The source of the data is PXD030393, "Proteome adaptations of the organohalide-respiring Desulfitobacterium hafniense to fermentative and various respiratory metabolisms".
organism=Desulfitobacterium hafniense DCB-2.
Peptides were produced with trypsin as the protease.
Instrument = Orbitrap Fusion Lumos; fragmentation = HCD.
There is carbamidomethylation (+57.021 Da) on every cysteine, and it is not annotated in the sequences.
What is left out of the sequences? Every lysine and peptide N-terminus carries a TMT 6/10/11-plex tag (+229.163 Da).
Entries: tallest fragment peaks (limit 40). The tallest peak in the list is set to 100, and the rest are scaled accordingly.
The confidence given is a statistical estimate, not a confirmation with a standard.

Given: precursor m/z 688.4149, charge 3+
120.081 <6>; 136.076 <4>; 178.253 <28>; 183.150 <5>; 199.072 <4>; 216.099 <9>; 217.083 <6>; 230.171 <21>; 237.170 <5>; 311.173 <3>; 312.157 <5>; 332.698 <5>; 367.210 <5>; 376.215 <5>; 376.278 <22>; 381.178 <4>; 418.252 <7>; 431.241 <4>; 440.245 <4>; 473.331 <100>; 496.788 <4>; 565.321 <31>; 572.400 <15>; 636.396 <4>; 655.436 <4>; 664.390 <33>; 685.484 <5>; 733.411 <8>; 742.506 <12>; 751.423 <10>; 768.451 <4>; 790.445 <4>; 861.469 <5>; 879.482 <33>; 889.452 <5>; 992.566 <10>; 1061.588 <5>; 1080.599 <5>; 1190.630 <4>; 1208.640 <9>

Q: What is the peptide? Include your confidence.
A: STFVSQLSEIGIVPK, 99%

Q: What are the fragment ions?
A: 473.33 -> y2+, 664.39 -> b4+, 879.48 -> b6+, 565.32 -> b3+, 376.28 -> y1+, 230.17 -> cleaved tag, 572.40 -> y3+, 742.51 -> y5+, 992.57 -> b7+, 751.42 -> b5+, 216.10 -> int SQ, 1208.64 -> b9+, 733.41 -> b5-H2O+, 418.25 -> b2+, 217.08 -> int SE, 120.08 -> F immonium, 861.47 -> b6-H2O+, 237.17 -> y2++, 685.48 -> y4+, 1061.59 -> b8-H2O+, 1190.63 -> b9-H2O+, 636.40 -> a4+, 199.07 -> int SE-H2O